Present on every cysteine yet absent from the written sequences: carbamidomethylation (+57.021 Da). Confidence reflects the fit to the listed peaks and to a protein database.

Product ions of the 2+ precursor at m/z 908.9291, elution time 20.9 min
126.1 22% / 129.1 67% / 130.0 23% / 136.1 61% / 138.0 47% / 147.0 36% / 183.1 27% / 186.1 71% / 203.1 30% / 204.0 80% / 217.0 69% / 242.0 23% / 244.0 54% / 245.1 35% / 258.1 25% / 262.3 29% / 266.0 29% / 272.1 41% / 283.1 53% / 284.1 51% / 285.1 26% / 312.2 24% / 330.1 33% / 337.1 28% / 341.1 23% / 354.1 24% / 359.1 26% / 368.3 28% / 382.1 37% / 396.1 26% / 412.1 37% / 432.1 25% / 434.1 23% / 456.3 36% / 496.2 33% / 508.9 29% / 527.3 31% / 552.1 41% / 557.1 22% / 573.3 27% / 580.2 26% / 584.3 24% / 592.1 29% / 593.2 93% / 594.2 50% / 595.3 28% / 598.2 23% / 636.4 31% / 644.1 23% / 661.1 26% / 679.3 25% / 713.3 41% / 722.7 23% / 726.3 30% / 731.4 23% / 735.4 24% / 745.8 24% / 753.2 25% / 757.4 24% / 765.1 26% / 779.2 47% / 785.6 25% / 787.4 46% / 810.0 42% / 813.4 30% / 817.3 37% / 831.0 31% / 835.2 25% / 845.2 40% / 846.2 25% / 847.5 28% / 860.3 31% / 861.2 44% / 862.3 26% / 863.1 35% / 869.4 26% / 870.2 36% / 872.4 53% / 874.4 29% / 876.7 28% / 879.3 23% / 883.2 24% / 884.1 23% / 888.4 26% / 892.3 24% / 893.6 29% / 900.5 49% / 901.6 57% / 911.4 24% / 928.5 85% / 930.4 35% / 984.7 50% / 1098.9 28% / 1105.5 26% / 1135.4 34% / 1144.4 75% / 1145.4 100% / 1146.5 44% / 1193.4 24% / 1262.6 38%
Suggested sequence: MINGQEPSVMHPWYK - 95%
Modifications: none; Molecular formula: C82H121N21O22S2; Precursor mass error: +0.0 ppm; Share of listed intensity explained: 14%; Backbone bonds with an ion: 6 of 14; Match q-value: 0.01; From protein: DNA topoisomerase 2 (Top2, P15348); Species: Drosophila melanogaster; Observed mass: 1815.844 Da; Stretches of unproven order: M1-N3, G4-E6, P7-V9, M10-H11, W13-Y14
Assignments: 136.1 is immonium Y | 147.0 is y1 | 217.0 is a2 | 341.1 is b3-H2O | 359.1 is b3 | 496.2 is y3 | 593.2 is y4 | 753.2 is b7-NH3 | 861.2 is y6 | 862.3 is y6 M+1 | 1144.4 is y9

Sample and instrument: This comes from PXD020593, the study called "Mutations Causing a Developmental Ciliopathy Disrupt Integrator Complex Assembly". Species listed for the study: Drosophila melanogaster and Homo sapiens. Sample details: strain: S2. The sample was digested using trypsin. Instrument | Orbitrap Fusion. Fragment masses are of low resolution, good to about 0.5 m/z.